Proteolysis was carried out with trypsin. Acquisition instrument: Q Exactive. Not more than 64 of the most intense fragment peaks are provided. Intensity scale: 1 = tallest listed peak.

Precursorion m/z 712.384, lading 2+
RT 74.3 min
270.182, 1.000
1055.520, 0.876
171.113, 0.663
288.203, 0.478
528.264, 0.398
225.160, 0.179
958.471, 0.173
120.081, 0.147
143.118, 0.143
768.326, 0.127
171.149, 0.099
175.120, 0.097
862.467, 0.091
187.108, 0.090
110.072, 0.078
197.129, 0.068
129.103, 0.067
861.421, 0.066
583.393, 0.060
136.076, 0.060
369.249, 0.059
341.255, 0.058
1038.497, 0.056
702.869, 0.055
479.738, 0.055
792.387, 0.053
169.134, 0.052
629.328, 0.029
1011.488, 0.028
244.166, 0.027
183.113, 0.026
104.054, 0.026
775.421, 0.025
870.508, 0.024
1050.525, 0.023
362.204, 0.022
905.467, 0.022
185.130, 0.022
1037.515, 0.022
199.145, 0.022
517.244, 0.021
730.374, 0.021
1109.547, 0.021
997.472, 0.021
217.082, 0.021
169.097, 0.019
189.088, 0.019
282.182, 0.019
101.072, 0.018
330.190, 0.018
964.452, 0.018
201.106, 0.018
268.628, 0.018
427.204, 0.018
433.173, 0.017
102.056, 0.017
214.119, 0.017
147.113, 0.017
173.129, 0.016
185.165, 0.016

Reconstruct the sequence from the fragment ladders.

The 2+ precursor ion, m/z 712.384, has neutral mass 1422.753 Da.

y ions, from the C-terminus, starting at water plus a proton (19.018):
y1 175.120: +156.102 = R
y2 288.203: +113.083 = L/I
y 629.328: +341.125 = a gap (residues unknown)
y 730.374: +101.046 = T
y 861.421: +131.047 = M
y 958.471: +97.050 = P
y 1055.520: +97.049 = P
What is left from the last y ion to MH+: 368.24 = a gap (residues unknown)

The b series is read from the N-terminus and starts from a proton (1.007):
b2 171.113: +170.106 = a gap consistent with A + V, or G + L/I
b3 270.182: +99.069 = V
b4 369.249: +99.067 = V

That gives <170.106>VVPPMT<341.125>LR; these steps do not settle the rest. L stands for leucine or isoleucine, which have the same mass.

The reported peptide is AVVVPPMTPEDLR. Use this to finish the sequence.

AV weighs 170.106, for the gap of 170.106.
PED weighs 341.122, for the gap of 341.125.
Calculated mass 1422.754 Da; observed 1422.753 Da.

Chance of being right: 0.99
Assigned peaks: b3 (270.182), y9 (1055.520), b2 (171.113), y2 (288.203), y9^2+ (528.264), y8 (958.471), a2 (143.118), internal VV-28 (171.149), y1 (175.120), internal VP (197.129), y7 (861.421), b4 (369.249), a4 (341.255), y9-17 (1038.497), y8^2+ (479.738), internal VP-28 (169.134), y5 (629.328), imm(M) (104.054), y9-18 (1037.515), internal VV (199.145), y6 (730.374), internal PPMT (427.204), imm(E) (102.056)